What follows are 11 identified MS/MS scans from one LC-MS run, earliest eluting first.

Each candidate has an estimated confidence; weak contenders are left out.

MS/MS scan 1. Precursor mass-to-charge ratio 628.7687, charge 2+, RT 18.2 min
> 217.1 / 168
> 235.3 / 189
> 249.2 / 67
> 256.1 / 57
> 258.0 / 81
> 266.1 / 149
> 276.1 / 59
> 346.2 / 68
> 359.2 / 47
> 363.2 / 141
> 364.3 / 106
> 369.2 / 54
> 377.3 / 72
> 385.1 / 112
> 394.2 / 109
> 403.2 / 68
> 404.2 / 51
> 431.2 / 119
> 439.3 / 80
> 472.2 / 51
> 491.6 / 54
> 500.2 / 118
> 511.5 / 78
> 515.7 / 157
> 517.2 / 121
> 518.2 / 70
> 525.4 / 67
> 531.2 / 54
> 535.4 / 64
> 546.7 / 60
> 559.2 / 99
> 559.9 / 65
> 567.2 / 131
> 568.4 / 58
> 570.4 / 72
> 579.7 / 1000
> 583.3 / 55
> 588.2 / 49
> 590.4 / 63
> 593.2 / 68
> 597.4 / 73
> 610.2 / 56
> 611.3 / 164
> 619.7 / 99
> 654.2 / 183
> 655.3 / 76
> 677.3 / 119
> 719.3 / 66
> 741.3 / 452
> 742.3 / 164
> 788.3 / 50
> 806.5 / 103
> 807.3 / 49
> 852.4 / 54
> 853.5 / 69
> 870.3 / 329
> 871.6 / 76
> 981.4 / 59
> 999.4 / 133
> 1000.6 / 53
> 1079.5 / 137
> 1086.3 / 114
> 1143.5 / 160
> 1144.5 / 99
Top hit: LGSEESSGSM(+15.99)EK (confidence 0.99)
Chemical formula: C48H81N13O24S; Bonds covered: 8 of 11; Measured neutral mass: 1255.523 Da
Peak annotations:
741.3  y7
870.3  y8
654.2  y6
742.3  y7 13C
1143.5  y11
999.4  y9
567.2  y5
500.2  y9^2
1086.3  y10
619.7  prec-18^2
1144.5  y11 13C
258.0  b3
655.3  y6 13C
719.3  a8
276.1  y2
568.4  y5 13C
852.4  y8-18
369.2  b4-18
1000.6  y9 13C
359.2  a4

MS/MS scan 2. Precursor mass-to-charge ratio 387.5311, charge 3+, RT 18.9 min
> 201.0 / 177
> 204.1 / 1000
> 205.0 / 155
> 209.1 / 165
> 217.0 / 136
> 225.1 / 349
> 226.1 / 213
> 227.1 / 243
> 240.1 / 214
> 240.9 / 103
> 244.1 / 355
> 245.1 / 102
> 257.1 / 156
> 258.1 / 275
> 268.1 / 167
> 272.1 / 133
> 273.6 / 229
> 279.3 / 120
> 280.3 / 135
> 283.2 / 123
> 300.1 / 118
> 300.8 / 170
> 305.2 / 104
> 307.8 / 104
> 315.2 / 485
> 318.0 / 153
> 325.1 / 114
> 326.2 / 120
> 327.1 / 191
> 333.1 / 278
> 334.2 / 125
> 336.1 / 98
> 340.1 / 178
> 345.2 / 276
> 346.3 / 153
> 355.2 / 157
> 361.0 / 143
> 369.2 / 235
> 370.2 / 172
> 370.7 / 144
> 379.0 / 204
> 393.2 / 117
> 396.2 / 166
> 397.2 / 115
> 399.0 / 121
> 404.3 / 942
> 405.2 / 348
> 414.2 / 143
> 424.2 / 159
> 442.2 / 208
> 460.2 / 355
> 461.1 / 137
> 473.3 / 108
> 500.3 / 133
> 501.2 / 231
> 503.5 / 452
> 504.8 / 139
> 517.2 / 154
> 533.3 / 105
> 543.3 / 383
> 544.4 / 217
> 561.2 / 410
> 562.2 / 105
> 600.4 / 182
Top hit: KDTDTPVAEGK (confidence 0.99)
Chemical formula: C48H81N13O20; Bonds covered: 7 of 10; Measured neutral mass: 1159.571 Da
Peak annotations:
204.1  y2
404.3  y4
561.2  b5
244.1  b2
460.2  b4
405.2  y4 13C
333.1  y3
345.2  b3
227.1  b2-17
442.2  b4-18
600.4  y6
300.8  y6^2
461.1  b4 13C
562.2  b5 13C

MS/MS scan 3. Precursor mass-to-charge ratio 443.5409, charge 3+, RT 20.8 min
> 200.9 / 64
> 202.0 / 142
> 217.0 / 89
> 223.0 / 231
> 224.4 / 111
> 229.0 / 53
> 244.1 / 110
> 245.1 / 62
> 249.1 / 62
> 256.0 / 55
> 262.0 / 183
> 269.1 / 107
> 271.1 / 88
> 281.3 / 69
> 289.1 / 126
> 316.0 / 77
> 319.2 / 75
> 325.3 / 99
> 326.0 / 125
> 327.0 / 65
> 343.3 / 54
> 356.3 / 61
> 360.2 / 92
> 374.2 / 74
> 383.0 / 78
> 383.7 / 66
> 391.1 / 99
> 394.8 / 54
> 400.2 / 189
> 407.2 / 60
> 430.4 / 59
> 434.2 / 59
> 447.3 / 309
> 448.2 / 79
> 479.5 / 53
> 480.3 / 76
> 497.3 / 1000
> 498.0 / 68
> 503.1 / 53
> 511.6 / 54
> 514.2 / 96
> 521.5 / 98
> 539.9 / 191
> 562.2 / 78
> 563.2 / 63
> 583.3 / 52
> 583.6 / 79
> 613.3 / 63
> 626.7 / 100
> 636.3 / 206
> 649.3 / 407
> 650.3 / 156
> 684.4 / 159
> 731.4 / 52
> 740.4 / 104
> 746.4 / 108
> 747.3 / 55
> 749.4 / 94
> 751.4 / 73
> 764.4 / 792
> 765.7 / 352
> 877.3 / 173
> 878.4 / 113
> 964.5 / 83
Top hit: YSGGSIDSDSGRK (confidence 0.99)
Chemical formula: C53H85N17O23; Bonds covered: 8 of 12; Measured neutral mass: 1327.601 Da
Peak annotations:
764.4  y7
649.3  y6
447.3  y4
223.0  a2
539.9  y11^2
877.3  y8
650.3  y6 13C
878.4  y8 13C
224.4  y4^2
325.3  y6^2
749.4  b8-18
360.2  y3
964.5  y9
448.2  y4 13C
562.2  y5
434.2  b5-18

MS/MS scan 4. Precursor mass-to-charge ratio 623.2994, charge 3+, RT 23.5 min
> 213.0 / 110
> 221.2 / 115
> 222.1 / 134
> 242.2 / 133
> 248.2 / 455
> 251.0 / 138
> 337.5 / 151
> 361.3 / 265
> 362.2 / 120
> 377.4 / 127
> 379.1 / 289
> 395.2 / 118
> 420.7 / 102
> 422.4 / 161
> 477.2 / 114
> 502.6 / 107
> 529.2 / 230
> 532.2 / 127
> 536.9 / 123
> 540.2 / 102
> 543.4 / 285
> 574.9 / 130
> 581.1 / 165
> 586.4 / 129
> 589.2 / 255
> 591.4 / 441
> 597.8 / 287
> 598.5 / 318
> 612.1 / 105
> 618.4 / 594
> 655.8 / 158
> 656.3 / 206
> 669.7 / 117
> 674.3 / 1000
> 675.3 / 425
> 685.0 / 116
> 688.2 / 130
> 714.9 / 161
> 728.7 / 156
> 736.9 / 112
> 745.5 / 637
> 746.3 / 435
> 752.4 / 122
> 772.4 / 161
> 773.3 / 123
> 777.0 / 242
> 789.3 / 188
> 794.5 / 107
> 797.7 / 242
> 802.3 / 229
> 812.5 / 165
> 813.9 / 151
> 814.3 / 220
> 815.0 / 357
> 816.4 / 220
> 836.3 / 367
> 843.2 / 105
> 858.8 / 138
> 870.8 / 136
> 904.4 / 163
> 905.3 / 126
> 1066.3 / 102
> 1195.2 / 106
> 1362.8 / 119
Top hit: KLHPDMNKDDPEAETK (confidence 0.99)
Chemical formula: C78H126N22O29S; Bonds covered: 9 of 15; Measured neutral mass: 1866.876 Da
Peak annotations:
674.3  y6
745.5  y13^2
248.2  y2
591.4  b5
675.3  y6 13C
836.3  b7
379.1  b3
597.8  b10^2
814.3  y14^2
656.3  y6-18
789.3  y7
904.4  y8
870.8  y15^2
242.2  b2
395.2  y7^2
540.2  b9^2

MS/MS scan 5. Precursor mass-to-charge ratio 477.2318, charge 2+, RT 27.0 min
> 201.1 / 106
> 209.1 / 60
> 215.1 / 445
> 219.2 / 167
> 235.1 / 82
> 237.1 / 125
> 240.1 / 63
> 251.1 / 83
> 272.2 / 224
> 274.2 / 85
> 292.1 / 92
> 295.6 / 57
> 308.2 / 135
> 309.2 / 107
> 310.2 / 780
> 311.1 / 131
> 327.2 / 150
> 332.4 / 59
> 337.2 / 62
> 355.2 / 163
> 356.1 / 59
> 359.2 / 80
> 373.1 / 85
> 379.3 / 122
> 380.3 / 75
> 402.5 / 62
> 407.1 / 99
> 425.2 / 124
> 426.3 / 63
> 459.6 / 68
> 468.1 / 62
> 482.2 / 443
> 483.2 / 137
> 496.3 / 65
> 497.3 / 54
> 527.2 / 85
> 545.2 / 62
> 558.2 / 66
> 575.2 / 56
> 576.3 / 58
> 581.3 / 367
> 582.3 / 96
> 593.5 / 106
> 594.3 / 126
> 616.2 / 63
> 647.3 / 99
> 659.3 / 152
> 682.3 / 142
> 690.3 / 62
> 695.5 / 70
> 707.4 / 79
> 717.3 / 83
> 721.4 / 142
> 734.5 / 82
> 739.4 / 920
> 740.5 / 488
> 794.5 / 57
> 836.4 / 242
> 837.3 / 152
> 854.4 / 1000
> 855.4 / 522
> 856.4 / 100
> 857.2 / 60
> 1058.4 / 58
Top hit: VDGTVGDYK (confidence 0.99)
Chemical formula: C41H64N10O16; Bonds covered: 7 of 8; Measured neutral mass: 952.449 Da
Peak annotations:
854.4  y8
739.4  y7
310.2  y2
855.4  y8 13C
740.5  y7 13C
215.1  b2
482.2  y4
581.3  y5
836.4  y8-18
272.2  b3
355.2  b4-18
682.3  y6
721.4  y7-18
483.2  y4 13C
425.2  y3
407.1  y3-18
582.3  y5 13C
292.1  y2-18
373.1  b4
616.2  a7

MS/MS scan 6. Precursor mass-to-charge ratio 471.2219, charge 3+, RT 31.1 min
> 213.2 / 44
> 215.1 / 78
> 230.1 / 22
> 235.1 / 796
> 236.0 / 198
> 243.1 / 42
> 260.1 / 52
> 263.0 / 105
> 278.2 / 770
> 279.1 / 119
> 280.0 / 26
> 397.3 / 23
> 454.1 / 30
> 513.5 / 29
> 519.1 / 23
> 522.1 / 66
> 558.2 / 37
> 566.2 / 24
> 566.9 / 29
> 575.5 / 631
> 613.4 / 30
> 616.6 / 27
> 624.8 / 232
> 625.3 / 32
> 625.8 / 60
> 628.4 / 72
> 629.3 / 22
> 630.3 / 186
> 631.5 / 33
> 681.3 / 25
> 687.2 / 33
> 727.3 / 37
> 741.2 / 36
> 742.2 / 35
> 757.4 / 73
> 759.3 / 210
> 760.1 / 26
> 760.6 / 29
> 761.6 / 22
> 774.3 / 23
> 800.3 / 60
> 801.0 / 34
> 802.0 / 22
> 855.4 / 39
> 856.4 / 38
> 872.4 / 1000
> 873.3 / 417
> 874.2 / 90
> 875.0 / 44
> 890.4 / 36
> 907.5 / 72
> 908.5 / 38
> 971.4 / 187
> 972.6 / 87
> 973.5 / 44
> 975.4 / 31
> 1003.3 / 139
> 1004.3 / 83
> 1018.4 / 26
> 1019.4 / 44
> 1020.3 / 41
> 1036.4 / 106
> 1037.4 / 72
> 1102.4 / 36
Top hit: YVLENRDEDMK (confidence 0.99)
Chemical formula: C59H94N16O22S; Bonds covered: 7 of 10; Measured neutral mass: 1410.644 Da
Peak annotations:
872.4  b7-18
235.1  a2
278.2  y2
575.5  y9^2
873.3  b7-18 13C
1036.4  y8
263.0  b2
1037.4  y8 13C
907.5  y7
522.1  y4
260.1  y2-18
1019.4  b8
908.5  y7 13C
890.4  b7
397.3  y6^2

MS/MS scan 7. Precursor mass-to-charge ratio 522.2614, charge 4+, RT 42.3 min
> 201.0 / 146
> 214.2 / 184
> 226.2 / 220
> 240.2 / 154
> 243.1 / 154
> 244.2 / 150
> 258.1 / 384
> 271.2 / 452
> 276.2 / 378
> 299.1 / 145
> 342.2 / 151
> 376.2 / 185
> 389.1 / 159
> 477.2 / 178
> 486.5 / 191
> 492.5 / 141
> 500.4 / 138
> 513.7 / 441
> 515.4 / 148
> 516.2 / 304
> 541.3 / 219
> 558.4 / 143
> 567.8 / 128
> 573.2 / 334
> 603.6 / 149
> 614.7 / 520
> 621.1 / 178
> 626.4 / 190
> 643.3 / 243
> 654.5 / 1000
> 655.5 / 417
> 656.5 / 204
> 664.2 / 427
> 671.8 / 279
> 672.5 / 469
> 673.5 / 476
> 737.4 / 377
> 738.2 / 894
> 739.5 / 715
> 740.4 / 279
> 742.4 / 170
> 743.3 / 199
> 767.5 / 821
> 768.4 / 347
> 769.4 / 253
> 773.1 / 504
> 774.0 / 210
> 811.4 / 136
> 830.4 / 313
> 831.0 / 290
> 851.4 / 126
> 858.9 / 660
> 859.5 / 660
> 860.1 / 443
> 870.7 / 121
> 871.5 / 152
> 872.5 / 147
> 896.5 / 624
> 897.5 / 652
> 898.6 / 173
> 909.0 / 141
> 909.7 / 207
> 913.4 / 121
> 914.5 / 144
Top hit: VGNVGDAMDIDKEVGRPGEK (confidence 0.99)
Chemical formula: C86H144N26O32S; Bonds covered: 12 of 19; Measured neutral mass: 2085.016 Da
Peak annotations:
858.9  y16^2
614.7  y11^2
773.1  y14^2
271.2  b3
276.2  y2
737.4  y13^2
573.2  y16^3
830.4  y15^2
671.8  y12^2
643.3  y6
626.4  y6-17
742.4  y7
243.1  a3
871.5  y8
500.4  y9^2

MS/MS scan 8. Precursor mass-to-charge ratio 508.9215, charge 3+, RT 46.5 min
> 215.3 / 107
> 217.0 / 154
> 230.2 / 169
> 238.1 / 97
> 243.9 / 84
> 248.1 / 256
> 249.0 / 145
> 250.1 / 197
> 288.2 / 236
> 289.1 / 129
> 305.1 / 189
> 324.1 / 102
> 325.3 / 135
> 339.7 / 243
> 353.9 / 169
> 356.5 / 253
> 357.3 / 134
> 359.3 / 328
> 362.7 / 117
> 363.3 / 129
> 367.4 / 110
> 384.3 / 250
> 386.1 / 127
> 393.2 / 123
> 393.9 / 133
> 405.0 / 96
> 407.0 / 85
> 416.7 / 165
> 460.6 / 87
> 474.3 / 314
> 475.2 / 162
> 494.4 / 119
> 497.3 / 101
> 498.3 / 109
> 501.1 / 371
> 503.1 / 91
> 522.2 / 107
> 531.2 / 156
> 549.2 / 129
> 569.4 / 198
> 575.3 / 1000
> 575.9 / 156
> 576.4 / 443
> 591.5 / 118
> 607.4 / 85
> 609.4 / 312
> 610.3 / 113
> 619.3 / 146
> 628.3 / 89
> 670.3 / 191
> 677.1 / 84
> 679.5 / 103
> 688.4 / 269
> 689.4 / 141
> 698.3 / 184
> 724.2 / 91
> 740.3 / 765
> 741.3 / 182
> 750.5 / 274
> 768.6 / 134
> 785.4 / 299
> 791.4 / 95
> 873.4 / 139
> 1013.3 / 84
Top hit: LENHDMPLTDAIR (confidence 0.99)
Chemical formula: C64H105N19O22S; Bonds covered: 7 of 12; Measured neutral mass: 1523.743 Da
Peak annotations:
575.3  y5
740.3  b6
359.3  y3
474.3  y4
609.4  b5
785.4  y7
688.4  y6
288.2  y2
305.1  b5^2
741.3  b6 13C
619.3  b11^2
689.4  y6 13C
393.2  y7^2
610.3  b5 13C
503.1  prec-18^3

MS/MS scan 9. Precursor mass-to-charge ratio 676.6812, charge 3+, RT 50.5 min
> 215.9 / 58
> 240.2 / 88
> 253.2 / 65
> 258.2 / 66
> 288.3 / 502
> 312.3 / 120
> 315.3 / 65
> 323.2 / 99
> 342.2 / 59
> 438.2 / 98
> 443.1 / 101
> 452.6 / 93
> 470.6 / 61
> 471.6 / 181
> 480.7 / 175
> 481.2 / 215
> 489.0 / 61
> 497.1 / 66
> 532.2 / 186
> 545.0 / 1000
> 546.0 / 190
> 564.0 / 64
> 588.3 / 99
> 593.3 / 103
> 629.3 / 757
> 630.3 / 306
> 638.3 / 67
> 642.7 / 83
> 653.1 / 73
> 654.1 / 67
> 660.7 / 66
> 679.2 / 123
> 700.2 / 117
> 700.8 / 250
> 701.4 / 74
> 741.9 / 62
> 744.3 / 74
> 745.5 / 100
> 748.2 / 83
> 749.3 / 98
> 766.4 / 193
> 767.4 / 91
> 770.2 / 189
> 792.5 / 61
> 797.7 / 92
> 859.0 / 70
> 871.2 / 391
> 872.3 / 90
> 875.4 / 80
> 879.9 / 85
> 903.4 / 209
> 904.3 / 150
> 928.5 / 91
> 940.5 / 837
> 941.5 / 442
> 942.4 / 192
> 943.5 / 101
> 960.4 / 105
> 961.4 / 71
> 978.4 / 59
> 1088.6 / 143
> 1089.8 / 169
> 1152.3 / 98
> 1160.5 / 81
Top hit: LRFDFSHGKPVDPEDLR (confidence 0.99)
Chemical formula: C91H138N26O27; Bonds covered: 9 of 16; Measured neutral mass: 2027.022 Da
Peak annotations:
545.0  b9^2
940.5  y8
629.3  y5
288.3  y2
941.5  y8 13C
871.2  b15^2
630.3  y5 13C
700.8  b12^2
903.4  b7
766.4  b6
532.2  y4 or b4
480.7  b8^2
904.3  b7 13C
1088.6  b9
960.4  b8
593.3  b10^2
767.4  b6 13C
879.9  y15^2
642.7  b11^2
744.3  y6
961.4  b8 13C
253.2  b2-17
315.3  y5^2
470.6  y8^2

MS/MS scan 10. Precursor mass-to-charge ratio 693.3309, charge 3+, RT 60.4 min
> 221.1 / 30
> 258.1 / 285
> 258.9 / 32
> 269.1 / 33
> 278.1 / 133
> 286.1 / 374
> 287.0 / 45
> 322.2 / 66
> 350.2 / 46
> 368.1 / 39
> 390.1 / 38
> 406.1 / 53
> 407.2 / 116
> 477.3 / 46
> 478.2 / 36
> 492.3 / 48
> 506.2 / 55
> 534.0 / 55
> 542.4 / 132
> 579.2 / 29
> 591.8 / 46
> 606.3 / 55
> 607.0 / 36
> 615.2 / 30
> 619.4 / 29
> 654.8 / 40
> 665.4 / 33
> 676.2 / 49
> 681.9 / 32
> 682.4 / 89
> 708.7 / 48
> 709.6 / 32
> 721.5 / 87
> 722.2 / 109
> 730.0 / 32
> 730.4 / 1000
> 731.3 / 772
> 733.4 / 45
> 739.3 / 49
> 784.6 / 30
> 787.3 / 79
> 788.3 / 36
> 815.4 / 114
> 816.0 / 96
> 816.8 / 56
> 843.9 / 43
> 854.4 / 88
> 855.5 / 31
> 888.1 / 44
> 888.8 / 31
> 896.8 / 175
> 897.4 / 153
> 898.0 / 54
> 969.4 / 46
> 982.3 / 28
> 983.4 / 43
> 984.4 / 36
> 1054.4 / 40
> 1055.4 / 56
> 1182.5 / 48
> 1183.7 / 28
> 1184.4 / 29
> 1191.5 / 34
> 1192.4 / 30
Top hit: VWYGIPGNHAESFENVMK (confidence 0.99)
Chemical formula: C95H136N24O27S; Bonds covered: 11 of 17; Measured neutral mass: 2076.971 Da
Peak annotations:
730.4  y13^2
286.1  b2
258.1  a2
896.8  y16^2
278.1  y2
815.4  y15^2
854.4  y7
506.2  b4
983.4  y8
1054.4  y9
1191.5  y10
730.0  b13^2
681.9  y12^2
855.5  y7 13C
1192.4  y10 13C
619.4  b5

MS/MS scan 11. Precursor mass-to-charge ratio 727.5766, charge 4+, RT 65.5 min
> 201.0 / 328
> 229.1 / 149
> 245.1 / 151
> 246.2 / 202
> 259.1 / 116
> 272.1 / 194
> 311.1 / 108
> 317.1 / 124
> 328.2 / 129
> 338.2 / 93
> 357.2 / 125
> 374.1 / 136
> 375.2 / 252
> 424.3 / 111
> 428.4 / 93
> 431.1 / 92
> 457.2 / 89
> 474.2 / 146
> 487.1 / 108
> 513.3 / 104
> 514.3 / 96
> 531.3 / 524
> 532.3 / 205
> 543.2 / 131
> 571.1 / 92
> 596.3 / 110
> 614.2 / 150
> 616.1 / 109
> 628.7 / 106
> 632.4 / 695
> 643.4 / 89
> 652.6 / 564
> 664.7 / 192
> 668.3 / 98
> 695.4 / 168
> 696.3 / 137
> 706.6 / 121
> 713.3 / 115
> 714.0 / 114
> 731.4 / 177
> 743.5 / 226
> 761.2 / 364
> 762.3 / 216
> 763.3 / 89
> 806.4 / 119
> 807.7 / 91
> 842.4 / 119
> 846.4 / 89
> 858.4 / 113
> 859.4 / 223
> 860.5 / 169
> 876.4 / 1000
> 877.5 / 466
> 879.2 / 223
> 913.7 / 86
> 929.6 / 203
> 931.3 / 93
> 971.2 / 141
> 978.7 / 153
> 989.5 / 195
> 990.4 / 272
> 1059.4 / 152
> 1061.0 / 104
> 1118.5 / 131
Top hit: AEASTATVEAQVEEDEEEIDETGVEAR (confidence 0.99)
Chemical formula: C117H187N31O55; Bonds covered: 13 of 26; Measured neutral mass: 2906.277 Da
Peak annotations:
876.4  y8
632.4  y6
531.3  y5
877.5  y8 13C
761.2  y7
201.0  b2
375.2  y3
859.4  y8-17
762.3  y7 13C
532.3  y5 13C
246.2  y2
989.5  y9
272.1  b3
731.4  b8
1059.4  b11
229.1  y2-17
474.2  y4
1118.5  y10
357.2  y3-18
842.4  b9-18
713.3  b8-18
858.4  y8-18
513.3  y5-18 or b6-18

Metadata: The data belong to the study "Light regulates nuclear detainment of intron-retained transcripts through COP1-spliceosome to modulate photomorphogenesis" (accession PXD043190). Organism(s): Arabidopsis thaliana. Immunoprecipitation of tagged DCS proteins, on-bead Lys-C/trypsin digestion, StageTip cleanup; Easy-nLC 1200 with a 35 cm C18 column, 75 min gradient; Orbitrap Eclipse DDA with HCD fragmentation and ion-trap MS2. The proteins had been digested by trypsin. Precursor fragmentation: HCD. Fragments were measured at unit resolution, so match them within 0.5 m/z.